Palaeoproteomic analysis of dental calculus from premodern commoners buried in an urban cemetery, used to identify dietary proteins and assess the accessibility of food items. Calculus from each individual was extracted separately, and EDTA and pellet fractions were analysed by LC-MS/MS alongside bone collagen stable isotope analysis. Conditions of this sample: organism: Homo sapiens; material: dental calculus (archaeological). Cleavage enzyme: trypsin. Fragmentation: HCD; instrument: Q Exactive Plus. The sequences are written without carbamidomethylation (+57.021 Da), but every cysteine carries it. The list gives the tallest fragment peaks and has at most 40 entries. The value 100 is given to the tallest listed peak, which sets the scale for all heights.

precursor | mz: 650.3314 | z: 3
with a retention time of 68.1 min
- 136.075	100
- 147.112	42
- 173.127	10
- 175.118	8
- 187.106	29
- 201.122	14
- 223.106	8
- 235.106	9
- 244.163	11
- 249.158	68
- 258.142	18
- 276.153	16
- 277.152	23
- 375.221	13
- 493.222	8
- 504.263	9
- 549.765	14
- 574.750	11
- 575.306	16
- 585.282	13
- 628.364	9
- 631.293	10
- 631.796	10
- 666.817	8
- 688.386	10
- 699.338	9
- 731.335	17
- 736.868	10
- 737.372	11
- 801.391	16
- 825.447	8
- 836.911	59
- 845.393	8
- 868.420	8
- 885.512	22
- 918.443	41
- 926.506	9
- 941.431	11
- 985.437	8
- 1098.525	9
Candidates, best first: {"IYAESFRGAEHLAEVQ(+0.98)K": 0.99}
Modified residues: deamidation on Q16
Precursor error: +1.7 ppm
Intensity explained: 64%
Precursor neutral mass: 1947.972 Da
Stretches of unproven order: S5-E10, L12-A13
Fragment assignments: 147.112: y1, 276.153: y2, 375.221: y3, 504.263: y4, 688.386: y6, 825.447: y7, 736.868: y13(2+), 801.391: y14(2+), 836.911: y15(2+), 918.443: y16(2+), 277.152: b2, 631.293: b11(2+), 258.142: y2-H2O, 249.158: a2, 235.106: int(YA), 136.075: imm Y, 631.796: b11(2+) M+1, 737.372: y13(2+) M+1